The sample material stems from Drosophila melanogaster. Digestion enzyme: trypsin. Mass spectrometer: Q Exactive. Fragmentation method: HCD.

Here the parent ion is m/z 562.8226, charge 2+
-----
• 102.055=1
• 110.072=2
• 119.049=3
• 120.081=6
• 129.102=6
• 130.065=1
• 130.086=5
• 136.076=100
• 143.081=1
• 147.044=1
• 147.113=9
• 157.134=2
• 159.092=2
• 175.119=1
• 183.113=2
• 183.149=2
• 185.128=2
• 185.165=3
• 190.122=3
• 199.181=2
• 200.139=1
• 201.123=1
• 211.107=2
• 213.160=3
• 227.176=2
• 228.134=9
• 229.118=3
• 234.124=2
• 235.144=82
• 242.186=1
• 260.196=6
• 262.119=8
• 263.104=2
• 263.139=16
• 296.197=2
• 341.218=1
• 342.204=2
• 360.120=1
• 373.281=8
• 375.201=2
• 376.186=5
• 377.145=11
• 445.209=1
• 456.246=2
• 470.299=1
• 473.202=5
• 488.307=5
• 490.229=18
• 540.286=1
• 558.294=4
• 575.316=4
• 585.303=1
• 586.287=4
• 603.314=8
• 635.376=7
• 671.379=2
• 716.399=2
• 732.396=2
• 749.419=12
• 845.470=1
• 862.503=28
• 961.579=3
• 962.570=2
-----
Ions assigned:
mz,ion
147.11,y1 +K
260.20,y2 +L
373.28,y3 +L
488.31,y4 +D
635.38,y5 +F
749.42,y6 +N
862.50,y7 +L
961.58,y8 +V
263.14,b2 +YV
129.10,y1-H2O
130.09,y1-NH3
242.19,y2-H2O
470.30,y4-H2O
732.40,y6-NH3
845.47,y7-NH3
235.14,a2
185.17,VL-CO internal
199.18,LL-CO internal
200.14,LN-CO internal
201.12,DL-CO internal
213.16,VL internal
227.18,LL internal
228.13,LN internal
229.12,DL internal
234.12,NF-CO internal
262.12,NF internal
263.10,FD internal
342.20,DLL internal
375.20,LNF internal
376.19,FDL internal
377.15,NFD internal
490.23,LNFD internal
120.08,imm. F
136.08,imm. Y
Plausible peptides:
1. YVLNFDLLK [confident]
Formula: C55H85N11O14
Intensity explained: 85%
Measured neutral mass: 1123.631 Da
Residues whose order the peaks leave open: none